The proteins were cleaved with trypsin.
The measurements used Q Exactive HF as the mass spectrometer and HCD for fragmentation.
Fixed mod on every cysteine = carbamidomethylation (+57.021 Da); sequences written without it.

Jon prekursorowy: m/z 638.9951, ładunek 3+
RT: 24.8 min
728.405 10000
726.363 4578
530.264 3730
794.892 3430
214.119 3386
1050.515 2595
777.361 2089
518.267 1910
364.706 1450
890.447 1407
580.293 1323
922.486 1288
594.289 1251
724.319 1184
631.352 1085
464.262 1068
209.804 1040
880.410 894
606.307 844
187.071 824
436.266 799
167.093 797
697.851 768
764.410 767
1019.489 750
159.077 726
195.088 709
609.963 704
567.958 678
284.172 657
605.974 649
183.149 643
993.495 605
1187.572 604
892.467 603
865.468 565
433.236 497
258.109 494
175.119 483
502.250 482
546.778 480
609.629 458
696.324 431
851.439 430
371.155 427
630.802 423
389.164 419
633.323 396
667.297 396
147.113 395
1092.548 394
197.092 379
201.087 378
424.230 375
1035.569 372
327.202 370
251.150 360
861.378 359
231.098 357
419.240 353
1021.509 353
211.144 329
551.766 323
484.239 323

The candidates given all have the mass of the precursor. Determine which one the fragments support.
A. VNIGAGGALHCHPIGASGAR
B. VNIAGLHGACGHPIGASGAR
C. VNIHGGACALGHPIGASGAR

The answer is C. Match counts for b and y ions: 14 for A, 16 for B and 21 for C.

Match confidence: firm
Peaks accounted for:
| m/z | ion |
|---|---|
| 175.119 | y1 +R |
| 518.267 | y6 |
| 631.352 | y7 +I |
| 728.405 | y8 +P |
| 364.706 | y8(2+) |
| 865.468 | y9 +H |
| 433.236 | y9(2+) |
| 922.486 | y10 +G |
| 1035.569 | y11 +L |
| 697.851 | y15(2+) |
| 726.363 | y16(2+) +G |
| 794.892 | y17(2+) +H |
| 530.264 | y17(3+) |
| 851.439 | y18(2+) +I |
| 567.958 | y18(3+) |
| 605.974 | y19(3+) +N |
| 214.119 | b2 +VN |
| 327.202 | b3 +I |
| 464.262 | b4 +H |
| 880.410 | b9 |
| 993.495 | b10 +L |
| 1050.515 | b11 +G |
| 1187.572 | b12 +H |
| 594.289 | b12(2+) |
| 424.230 | y9-H2O(2+) |
| 197.092 | b2-NH3 |
| 436.266 | a4 |
| 633.323 | precursor-NH3(3+) |
| 159.077 | int. AS |
| 167.093 | int. HG-CO |
| 183.149 | int. PI-CO |
| 195.088 | int. HG |
| 211.144 | int. PI |
| 251.150 | int. IH |
| 606.307 | y19(3+) isotope |
Probably mixed in: GEAEQFYAVHK (2+, m/z 639.81): y1 147.113, b2 187.071, b3 258.109, y2 284.172, y6 764.410, y7 892.467, y8 1021.509, y9 1092.548